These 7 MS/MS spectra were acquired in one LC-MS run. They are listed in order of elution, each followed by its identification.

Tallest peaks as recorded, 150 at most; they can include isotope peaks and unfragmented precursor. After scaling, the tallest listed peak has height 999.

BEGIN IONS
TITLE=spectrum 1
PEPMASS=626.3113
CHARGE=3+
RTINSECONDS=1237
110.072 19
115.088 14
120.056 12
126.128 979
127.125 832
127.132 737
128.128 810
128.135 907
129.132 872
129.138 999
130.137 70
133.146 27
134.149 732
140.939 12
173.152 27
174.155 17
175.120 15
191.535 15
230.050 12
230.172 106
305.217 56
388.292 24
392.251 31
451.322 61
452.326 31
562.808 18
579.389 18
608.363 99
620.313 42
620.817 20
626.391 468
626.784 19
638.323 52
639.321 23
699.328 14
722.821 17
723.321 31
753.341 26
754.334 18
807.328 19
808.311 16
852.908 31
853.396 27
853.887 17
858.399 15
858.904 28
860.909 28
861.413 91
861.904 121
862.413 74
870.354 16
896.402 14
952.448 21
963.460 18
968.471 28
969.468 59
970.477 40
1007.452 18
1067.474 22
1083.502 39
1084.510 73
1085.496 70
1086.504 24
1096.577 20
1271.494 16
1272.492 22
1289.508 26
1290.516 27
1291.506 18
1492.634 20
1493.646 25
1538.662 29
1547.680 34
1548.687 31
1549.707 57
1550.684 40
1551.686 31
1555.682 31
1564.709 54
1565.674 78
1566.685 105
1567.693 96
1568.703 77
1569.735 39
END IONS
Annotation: 451.32 -> y1, 579.39 -> y2, 968.47 -> y5, 562.81 -> y6(2+), 620.31 -> y7(2+), 392.25 -> b1, 638.32 -> b3, 753.34 -> b4, 1007.45 -> b6-17, 305.22 -> whole tag, 126.13 -> reporter ion, 127.13 -> reporter ion, 127.13 -> reporter ion, 128.13 -> reporter ion, 128.14 -> reporter ion, 129.13 -> reporter ion, 129.14 -> reporter ion, 130.14 -> reporter ion, 133.15 -> reporter ion, 134.15 -> reporter ion, 452.33 -> y1 M+1, 620.82 -> y7(2+) M+1, 639.32 -> b3 M+1
Ranking:
1. [TMTpro]-SMDDRDNC[Carbamidomethyl]QK[TMTpro], 90%
Modifications: a TMTpro tag on the N-terminus, carbamidomethylation on C8 and a TMTpro tag on K10 | Mass error: +3.0 ppm

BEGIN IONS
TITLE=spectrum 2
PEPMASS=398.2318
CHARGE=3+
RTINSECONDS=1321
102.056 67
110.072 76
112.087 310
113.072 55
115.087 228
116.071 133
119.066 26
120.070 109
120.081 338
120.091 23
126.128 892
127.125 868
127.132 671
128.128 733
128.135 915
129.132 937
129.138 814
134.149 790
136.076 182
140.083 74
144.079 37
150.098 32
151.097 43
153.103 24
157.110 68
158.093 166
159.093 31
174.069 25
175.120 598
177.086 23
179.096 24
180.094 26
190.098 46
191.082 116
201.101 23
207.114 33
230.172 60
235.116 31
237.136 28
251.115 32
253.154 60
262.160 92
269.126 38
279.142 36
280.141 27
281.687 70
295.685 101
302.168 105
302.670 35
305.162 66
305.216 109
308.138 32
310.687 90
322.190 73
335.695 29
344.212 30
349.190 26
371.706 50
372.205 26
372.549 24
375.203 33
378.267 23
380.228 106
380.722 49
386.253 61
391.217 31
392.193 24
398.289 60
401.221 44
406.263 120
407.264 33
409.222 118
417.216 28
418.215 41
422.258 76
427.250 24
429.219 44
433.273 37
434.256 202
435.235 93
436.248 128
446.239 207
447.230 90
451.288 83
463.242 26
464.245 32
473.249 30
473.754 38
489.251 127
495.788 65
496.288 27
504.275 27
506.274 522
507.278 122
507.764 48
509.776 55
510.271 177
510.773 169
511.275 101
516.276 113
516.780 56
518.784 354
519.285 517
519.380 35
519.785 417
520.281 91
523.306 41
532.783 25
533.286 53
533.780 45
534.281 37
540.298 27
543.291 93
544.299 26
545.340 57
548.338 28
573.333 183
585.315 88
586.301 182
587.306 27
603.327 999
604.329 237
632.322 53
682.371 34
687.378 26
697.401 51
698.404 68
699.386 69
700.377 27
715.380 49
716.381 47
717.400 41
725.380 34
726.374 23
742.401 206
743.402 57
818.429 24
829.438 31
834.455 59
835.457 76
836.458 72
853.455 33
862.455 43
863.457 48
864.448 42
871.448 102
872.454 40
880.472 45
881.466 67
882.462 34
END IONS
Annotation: 175.12 -> y1, 322.19 -> y2, 409.22 -> y3, 506.27 -> y4, 603.33 -> y5, 302.17 -> y5(2+), 434.26 -> b1, 295.69 -> b2(2+), 344.21 -> b3(2+), 436.25 -> b5(2+), 157.11 -> y1-18, 158.09 -> y1-17, 305.16 -> y2-17, 391.22 -> y3-18, 392.19 -> y3-17, 489.25 -> y4-17, 585.32 -> y5-18, 586.30 -> y5-17, 742.40 -> y6-17, 371.71 -> y6-17(2+), 573.33 -> b2-17, 335.70 -> b3-17(2+), 427.25 -> b5-18(2+), 406.26 -> a1, 102.06 -> imm(E), 112.09 -> imm(R-17), 120.08 -> imm(F), 305.22 -> whole tag, 126.13 -> reporter ion, 127.13 -> reporter ion, 127.13 -> reporter ion, 128.13 -> reporter ion, 128.14 -> reporter ion, 129.13 -> reporter ion, 129.14 -> reporter ion, 134.15 -> reporter ion, 302.67 -> y5(2+) M+1, 372.21 -> y6-17(2+) M+1, 407.26 -> a1 M+1, 507.28 -> y4 M+1, 587.31 -> y5-17 M+1, 604.33 -> y5 M+1, 743.40 -> y6-17 M+1
Ranking:
1. [TMTpro]-ERPPSFR, 99%
Modifications: a TMTpro tag on the N-terminus | Mass error: +4.2 ppm

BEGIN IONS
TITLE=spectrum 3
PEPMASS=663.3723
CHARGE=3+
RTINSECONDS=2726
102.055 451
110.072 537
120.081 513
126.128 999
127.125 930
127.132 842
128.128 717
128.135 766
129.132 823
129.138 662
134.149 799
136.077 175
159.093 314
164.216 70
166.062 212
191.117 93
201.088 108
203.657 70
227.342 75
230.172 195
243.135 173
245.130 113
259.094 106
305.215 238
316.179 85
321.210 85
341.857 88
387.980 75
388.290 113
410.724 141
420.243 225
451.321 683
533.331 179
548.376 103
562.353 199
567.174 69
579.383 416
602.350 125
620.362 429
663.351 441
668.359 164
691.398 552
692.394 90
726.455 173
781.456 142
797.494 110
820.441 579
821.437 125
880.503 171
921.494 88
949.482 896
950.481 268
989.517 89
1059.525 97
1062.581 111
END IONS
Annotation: 451.32 -> y1, 579.38 -> y2, 726.46 -> y3, 797.49 -> y4, 420.24 -> b1, 533.33 -> b2, 620.36 -> b3, 691.40 -> b4, 820.44 -> b5, 949.48 -> b6, 1062.58 -> b7, 562.35 -> y2-17, 602.35 -> b3-18, 921.49 -> a6, 201.09 -> int(AE), 243.14 -> int(EL), 259.09 -> int(EE), 102.06 -> imm(E), 120.08 -> imm(F), 305.22 -> whole tag, 126.13 -> reporter ion, 127.13 -> reporter ion, 127.13 -> reporter ion, 128.13 -> reporter ion, 128.14 -> reporter ion, 129.13 -> reporter ion, 129.14 -> reporter ion, 134.15 -> reporter ion, 950.48 -> b6 M+1
Ranking:
1. [TMTpro]-DLSAEELEAFQK[TMTpro], 90%
Modifications: a TMTpro tag on the N-terminus and a TMTpro tag on K12 | Mass error: +9.6 ppm

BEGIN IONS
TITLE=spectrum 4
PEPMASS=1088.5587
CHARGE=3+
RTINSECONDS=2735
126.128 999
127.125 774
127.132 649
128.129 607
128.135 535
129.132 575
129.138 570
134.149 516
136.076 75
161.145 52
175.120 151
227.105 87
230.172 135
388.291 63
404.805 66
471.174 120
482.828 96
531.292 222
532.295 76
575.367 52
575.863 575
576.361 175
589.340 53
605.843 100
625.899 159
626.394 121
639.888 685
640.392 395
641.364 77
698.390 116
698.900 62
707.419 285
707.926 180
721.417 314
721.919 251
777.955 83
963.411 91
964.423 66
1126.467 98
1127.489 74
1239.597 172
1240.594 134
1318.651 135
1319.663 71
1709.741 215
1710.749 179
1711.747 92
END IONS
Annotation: 175.12 -> y1, 531.29 -> y4, 963.41 -> y8, 1126.47 -> y9, 1709.74 -> y14, 482.83 -> b3(2+), 575.86 -> b5(2+), 639.89 -> b6(2+), 721.42 -> b7(2+), 777.96 -> b8(2+), 227.11 -> int(PE), 471.17 -> int(PEED), 136.08 -> imm(Y), 126.13 -> reporter ion, 127.13 -> reporter ion, 127.13 -> reporter ion, 128.13 -> reporter ion, 128.14 -> reporter ion, 129.13 -> reporter ion, 129.14 -> reporter ion, 134.15 -> reporter ion, 532.30 -> y4 M+1, 576.36 -> b5(2+) M+1, 640.39 -> b6(2+) M+1, 721.92 -> b7(2+) M+1, 1710.75 -> y14 M+1, 1711.75 -> y14 M+2
Ranking:
1. [TMTpro]-K[TMTpro]VQADQYIPEEDIYGEMDNIER, 90%
Modifications: a TMTpro tag on the N-terminus and a TMTpro tag on K1 | Mass error: +7.0 ppm

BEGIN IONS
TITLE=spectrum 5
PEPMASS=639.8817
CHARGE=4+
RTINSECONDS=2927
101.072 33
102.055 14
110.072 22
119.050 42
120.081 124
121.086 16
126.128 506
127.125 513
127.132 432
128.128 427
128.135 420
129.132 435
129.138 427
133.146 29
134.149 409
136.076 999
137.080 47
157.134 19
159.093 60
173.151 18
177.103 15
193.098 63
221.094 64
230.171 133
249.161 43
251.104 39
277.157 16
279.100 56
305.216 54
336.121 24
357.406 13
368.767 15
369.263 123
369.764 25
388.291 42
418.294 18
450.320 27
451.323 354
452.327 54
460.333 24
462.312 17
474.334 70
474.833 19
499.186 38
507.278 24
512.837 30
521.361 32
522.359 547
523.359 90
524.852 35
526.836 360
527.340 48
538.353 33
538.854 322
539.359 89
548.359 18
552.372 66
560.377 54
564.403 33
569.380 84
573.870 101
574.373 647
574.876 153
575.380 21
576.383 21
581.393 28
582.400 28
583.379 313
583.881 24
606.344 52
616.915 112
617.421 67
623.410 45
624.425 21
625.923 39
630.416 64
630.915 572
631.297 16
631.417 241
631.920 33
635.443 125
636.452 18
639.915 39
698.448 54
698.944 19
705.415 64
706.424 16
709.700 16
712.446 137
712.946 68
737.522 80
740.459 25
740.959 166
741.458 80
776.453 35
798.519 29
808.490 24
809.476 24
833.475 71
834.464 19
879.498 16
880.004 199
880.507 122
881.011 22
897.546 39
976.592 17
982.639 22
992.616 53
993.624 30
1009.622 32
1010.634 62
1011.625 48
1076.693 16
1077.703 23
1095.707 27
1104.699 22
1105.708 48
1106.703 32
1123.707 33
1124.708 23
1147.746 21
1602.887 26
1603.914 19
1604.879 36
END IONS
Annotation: 451.32 -> y1, 522.36 -> y2, 635.44 -> y3, 737.52 -> b1, 369.26 -> b1(2+), 474.33 -> b3(2+), 1076.69 -> b4, 538.85 -> b4(2+), 1147.75 -> b5, 574.37 -> b5(2+), 630.92 -> b6(2+), 712.45 -> b7(2+), 740.96 -> b8(2+), 880.00 -> b10(2+), 193.10 -> int(YG-28), 221.09 -> int(YG), 249.16 -> int(LY-28), 251.10 -> int(YD-28), 277.16 -> int(LY), 279.10 -> int(YD), 336.12 -> int(GYD), 499.19 -> int(YGYD), 102.06 -> imm(E), 136.08 -> imm(Y), 305.22 -> whole tag, 126.13 -> reporter ion, 127.13 -> reporter ion, 127.13 -> reporter ion, 128.13 -> reporter ion, 128.14 -> reporter ion, 129.13 -> reporter ion, 129.14 -> reporter ion, 133.15 -> reporter ion, 134.15 -> reporter ion, 137.08 -> imm(Y) M+1, 369.76 -> b1(2+) M+1, 452.33 -> y1 M+1, 474.83 -> b3(2+) M+1, 523.36 -> y2 M+1, 539.36 -> b4(2+) M+1, 574.88 -> b5(2+) M+1, 575.38 -> b5(2+) M+2, 631.42 -> b6(2+) M+1, 631.92 -> b6(2+) M+2, 636.45 -> y3 M+1, 712.95 -> b7(2+) M+1, 741.46 -> b8(2+) M+1, 880.51 -> b10(2+) M+1, 881.01 -> b10(2+) M+2
Ranking:
1. [TMTpro]-K[TMTpro]PLEALYGYDYLAK[TMTpro], 99%
Modifications: a TMTpro tag on the N-terminus, a TMTpro tag on K1 and a TMTpro tag on K14 | Mass error: +6.1 ppm

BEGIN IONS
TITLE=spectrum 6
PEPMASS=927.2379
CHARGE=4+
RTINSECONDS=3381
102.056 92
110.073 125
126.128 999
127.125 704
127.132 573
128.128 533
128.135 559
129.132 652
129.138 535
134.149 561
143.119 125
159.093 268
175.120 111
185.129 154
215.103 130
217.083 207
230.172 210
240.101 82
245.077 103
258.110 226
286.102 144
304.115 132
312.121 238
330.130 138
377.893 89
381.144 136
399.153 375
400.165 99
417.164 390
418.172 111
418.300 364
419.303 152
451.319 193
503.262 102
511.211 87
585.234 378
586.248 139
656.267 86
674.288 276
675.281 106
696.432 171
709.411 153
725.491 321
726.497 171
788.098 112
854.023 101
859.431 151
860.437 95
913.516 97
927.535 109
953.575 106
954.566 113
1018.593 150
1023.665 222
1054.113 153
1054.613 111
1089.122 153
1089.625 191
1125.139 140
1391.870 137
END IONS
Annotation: 451.32 -> y1, 709.41 -> y3, 1391.87 -> y6, 696.43 -> y6(2+), 953.58 -> y11(2+), 1089.12 -> y14(2+), 215.10 -> b2, 330.13 -> b3, 417.16 -> b4, 674.29 -> b6, 312.12 -> b3-18, 399.15 -> b4-18, 585.23 -> b5-18, 656.27 -> b6-18, 185.13 -> int(AL), 217.08 -> int(TD), 240.10 -> int(EQ-18), 245.08 -> int(DE), 258.11 -> int(EQ), 286.10 -> int(TDS-18), 304.12 -> int(TDS), 102.06 -> imm(E), 110.07 -> imm(H), 159.09 -> imm(W), 126.13 -> reporter ion, 127.13 -> reporter ion, 127.13 -> reporter ion, 128.13 -> reporter ion, 128.14 -> reporter ion, 129.13 -> reporter ion, 129.14 -> reporter ion, 134.15 -> reporter ion, 1089.63 -> y14(2+) M+1
Ranking:
1. [Acetyl]-ATDSWALAVDEQEAAAESLSNLHLK[TMTpro]EEK[TMTpro], 90%
Modifications: acetylation on the N-terminus, a TMTpro tag on K25 and a TMTpro tag on K28 | Mass error: +5.2 ppm

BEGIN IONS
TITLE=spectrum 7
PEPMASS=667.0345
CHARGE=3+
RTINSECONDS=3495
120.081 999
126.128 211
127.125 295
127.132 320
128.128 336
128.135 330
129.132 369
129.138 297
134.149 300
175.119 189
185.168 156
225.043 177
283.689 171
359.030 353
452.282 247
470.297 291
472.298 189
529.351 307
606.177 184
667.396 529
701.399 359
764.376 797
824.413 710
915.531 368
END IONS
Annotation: 175.12 -> y1, 529.35 -> y4, 701.40 -> y6, 915.53 -> y8, 452.28 -> b1, 824.41 -> b4, 120.08 -> imm(F), 126.13 -> reporter ion, 127.13 -> reporter ion, 127.13 -> reporter ion, 128.13 -> reporter ion, 128.14 -> reporter ion, 129.13 -> reporter ion, 129.14 -> reporter ion, 134.15 -> reporter ion
Ranking:
1. [TMTpro]-FEQDFLTIGDLQLR, 90%
Modifications: a TMTpro tag on the N-terminus | Mass error: +3.5 ppm

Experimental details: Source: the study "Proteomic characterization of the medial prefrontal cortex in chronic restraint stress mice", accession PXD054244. The sample was taken from Mus musculus. Recorded for this sample: material: medial prefrontal cortex. Enzyme used for proteolysis: trypsin. Tandem mass spectra were obtained on Orbitrap Fusion Lumos.